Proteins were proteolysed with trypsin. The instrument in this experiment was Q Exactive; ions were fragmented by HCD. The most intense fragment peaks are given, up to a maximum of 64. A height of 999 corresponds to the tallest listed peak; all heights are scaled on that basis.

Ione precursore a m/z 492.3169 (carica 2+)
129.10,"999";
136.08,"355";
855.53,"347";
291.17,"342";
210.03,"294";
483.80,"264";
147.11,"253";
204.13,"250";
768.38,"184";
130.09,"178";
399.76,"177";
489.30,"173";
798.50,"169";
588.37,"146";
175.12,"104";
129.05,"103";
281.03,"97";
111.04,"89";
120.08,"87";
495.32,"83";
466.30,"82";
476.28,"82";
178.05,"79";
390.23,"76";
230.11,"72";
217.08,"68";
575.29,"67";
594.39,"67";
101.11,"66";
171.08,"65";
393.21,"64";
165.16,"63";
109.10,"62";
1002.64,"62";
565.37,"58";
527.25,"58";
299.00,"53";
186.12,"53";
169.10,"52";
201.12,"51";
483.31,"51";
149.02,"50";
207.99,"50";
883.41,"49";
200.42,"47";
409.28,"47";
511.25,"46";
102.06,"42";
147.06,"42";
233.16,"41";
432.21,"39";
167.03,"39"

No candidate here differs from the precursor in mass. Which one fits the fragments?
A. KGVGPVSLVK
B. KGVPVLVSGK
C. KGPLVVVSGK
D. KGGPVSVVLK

C

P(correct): 0.99
Peak annotations:
129.10	y1-H2O
855.53	y9
291.17	y3
483.80	parent-NH3 2+
147.11	y1
204.13	y2
130.09	y1-NH3
399.76	y8 2+
489.30	y5
798.50	y8
588.37	y6
495.32	b5
390.23	y4
594.39	b6
101.11	a1
186.12	b2
169.10	b2-NH3
483.31	parent-H2O 2+
409.28	internal PLVV